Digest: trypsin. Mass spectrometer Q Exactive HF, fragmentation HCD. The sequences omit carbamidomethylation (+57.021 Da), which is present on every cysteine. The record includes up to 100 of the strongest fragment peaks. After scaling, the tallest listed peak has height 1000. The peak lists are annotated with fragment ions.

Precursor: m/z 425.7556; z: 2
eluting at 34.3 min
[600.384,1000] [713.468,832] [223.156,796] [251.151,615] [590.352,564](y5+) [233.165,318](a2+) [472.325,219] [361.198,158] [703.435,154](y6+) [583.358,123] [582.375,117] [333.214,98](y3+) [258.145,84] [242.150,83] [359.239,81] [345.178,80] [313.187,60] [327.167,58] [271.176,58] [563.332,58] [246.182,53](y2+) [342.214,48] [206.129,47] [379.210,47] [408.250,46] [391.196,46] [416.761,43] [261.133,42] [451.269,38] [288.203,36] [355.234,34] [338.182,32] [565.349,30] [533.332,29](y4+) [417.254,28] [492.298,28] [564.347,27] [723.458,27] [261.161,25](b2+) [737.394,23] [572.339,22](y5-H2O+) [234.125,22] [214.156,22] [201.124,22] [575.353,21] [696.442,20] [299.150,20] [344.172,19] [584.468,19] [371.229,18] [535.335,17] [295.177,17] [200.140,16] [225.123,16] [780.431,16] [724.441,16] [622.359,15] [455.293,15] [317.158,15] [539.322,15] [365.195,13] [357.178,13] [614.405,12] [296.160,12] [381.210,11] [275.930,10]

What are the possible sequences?
FLGK(lac)SVK
Match probability: 90%

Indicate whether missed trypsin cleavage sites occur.
No site was missed.